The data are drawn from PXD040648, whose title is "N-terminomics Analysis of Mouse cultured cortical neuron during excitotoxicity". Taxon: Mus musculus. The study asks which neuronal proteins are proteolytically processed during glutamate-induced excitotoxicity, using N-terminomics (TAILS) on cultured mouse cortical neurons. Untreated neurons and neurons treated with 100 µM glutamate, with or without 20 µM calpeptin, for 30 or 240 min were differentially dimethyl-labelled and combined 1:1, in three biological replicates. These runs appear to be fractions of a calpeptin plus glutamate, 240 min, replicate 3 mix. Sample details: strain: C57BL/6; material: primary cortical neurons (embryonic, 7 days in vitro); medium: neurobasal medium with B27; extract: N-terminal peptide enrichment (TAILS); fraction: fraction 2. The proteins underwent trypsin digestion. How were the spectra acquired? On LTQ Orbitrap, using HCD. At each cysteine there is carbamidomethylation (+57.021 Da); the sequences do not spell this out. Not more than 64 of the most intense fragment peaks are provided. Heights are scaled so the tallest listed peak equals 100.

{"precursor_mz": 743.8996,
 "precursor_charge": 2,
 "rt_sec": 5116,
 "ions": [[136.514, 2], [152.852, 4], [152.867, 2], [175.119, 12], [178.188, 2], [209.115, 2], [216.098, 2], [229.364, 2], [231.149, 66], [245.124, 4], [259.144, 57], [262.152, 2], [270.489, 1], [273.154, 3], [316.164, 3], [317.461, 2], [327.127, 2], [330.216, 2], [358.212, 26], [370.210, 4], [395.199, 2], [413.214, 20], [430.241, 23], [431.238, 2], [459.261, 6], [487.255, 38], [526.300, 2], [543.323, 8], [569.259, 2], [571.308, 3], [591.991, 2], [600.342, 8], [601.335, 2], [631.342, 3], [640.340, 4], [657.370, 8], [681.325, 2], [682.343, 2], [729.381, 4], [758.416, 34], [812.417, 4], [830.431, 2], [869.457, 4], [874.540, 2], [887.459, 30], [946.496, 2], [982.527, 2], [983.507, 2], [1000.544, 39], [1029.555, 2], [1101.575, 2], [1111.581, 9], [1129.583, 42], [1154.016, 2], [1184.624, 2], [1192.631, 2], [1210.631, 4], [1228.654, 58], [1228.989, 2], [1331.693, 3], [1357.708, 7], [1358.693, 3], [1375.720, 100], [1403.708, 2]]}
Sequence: no confident match